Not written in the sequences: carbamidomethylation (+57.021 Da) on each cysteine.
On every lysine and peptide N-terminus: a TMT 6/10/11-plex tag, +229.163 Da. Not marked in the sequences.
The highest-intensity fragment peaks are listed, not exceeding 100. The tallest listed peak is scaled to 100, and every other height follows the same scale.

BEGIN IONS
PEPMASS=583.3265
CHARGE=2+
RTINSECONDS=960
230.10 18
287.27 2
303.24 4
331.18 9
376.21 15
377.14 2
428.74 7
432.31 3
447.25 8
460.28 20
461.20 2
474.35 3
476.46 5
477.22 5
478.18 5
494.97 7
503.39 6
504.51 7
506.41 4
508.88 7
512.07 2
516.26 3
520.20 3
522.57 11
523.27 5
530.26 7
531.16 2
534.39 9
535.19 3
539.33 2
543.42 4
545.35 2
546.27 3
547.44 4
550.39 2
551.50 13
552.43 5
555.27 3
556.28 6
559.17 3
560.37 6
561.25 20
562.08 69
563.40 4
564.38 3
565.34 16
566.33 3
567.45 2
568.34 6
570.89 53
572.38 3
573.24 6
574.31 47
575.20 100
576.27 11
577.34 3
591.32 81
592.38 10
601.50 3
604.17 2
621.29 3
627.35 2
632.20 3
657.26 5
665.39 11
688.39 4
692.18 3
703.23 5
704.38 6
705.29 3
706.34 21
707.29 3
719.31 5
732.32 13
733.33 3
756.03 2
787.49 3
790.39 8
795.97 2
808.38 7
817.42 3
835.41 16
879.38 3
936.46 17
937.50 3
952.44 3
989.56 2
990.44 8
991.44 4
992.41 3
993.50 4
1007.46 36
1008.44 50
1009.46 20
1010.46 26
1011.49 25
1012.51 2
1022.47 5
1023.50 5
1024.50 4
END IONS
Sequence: TEDGSAK (secure, 99%)
Mods: only the fixed ones; Formula: C43[13C]8H86N10[15N]2O18; Calculated monoisotopic mass: 1164.6392 Da; Explained intensity: 38%
Peaks accounted for: 303.24 (a1), 331.18 (b1), 376.21 (y1), 377.14 (y1 isotope), 432.31 (a2), 447.25 (y2), 460.28 (b2), 461.20 (b2 isotope), 516.26 (y3-H2O), 534.39 (y3), 574.31 (prec-H2O^2+), 575.20 (b3), 576.27 (b3 isotope), 591.32 (y4), 592.38 (y4 isotope), 632.20 (b4), 688.39 (y5-H2O), 706.34 (y5), 707.29 (y5 isotope), 719.31 (b5), 790.39 (b6), 817.42 (y6-H2O), 835.41 (y6)

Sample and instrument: Material from Mus musculus was analysed. Digested with trypsin. Setup: Orbitrap Fusion Lumos, CID. Fragment m/z values are accurate only to about 0.5.